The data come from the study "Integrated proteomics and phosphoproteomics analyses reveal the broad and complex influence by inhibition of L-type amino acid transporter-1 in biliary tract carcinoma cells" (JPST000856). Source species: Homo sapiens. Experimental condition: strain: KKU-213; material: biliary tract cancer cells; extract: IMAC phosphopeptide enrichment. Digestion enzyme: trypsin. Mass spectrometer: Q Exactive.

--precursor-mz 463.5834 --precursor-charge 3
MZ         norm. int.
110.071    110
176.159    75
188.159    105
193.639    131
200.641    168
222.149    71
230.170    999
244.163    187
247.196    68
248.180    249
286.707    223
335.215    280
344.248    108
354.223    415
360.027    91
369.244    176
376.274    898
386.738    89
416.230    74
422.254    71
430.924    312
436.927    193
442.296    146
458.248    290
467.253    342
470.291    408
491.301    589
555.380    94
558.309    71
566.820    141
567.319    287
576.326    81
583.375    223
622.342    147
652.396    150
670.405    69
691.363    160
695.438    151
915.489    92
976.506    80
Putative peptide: (+229.16)-RTLS(+79.97)MDK(+229.16)
P(correct): 0.99
Modified residues: a TMT 6/10/11-plex tag on the N-terminus, phosphorylation on S4 and a TMT 6/10/11-plex tag on K7
Formula: C50[13C]8H104N13[15N]2O19PS
Error: -1.2 ppm
Intensity explained: 55%
Bonds covered: 5 of 6
Protein match: ATP-dependent 6-phosphofructokinase, liver type (PFKL, P17858)
Residues: 772-778
Organism: Homo sapiens
Observed mass: 1387.728 Da
Order not fixed by the main ion series: L3-S4
Identified fragments:
mz,ion
193.639,b1^2+
230.170,cleaved tag
244.163,b2^2+
335.215,b4-98^2+
376.274,y1
430.924,p-98^3+
458.248,b6-98^2+
470.291,b2-17
491.301,y2
583.375,b3-17
622.342,y3
691.363,y4-98
915.489,b6-98